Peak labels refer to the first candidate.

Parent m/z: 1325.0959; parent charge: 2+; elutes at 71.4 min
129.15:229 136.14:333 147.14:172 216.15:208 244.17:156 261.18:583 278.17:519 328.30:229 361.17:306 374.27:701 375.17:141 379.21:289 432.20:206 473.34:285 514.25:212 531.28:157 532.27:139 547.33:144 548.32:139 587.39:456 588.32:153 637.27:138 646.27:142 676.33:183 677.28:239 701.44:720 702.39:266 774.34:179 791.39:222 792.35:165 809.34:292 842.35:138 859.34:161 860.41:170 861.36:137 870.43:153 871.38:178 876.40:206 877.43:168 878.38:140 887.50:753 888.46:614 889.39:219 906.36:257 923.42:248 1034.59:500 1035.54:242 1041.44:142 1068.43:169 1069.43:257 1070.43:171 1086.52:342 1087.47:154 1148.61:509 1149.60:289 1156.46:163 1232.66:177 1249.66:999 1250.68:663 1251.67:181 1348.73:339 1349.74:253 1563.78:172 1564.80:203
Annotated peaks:
129.15 → y1-H2O
147.14 → y1
244.17 → y2-NH3
261.18 → y2
278.17 → b2
361.17 → b3-H2O
374.27 → y3
375.17 → y3 isotope
379.21 → b3
432.20 → b4-H2O
473.34 → y4
547.33 → b5-H2O
587.39 → y5
588.32 → y5 isotope
676.33 → b6-H2O
677.28 → b6-NH3
701.44 → y6
702.39 → y6 isotope
791.39 → b7-H2O
809.34 → b7
870.43 → y7-NH3
887.50 → y7
906.36 → b8-NH3
923.42 → b8
1034.59 → y8
1035.54 → y8 isotope
1068.43 → b9-H2O
1069.43 → b9-NH3
1070.43 → b9-NH3 isotope
1086.52 → b9
1087.47 → b9 isotope
1148.61 → y9
1149.60 → y9 isotope
1156.46 → b10-NH3
1232.66 → y10-NH3
1249.66 → y10
1250.68 → y10 isotope
1348.73 → y11
1349.74 → y11 isotope
1563.78 → y13
1564.80 → y13 isotope
Hits: {"YNTADEDNYSQVTNFWNNVLNK": "very strong, 99%"}
Modifications: none | Formula: C116H165N31O41 | Monoisotopic mass: 2648.1779 Da | Precursor mass error: -0.3 ppm | Explained intensity: 75% | Backbone bonds with an ion: 16 of 21 | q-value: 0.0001 | Protein's organism: Exaiptasia diaphana

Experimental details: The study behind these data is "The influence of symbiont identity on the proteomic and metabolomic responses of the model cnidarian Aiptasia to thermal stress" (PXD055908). Sample origin: Exaiptasia diaphana. Sample conditions: material: host tissue fraction (symbionts removed). Digestion of the proteins employed trypsin. The measurements used Orbitrap Fusion Lumos as the mass spectrometer and HCD for fragmentation. Fragment tolerance: 0.5 m/z.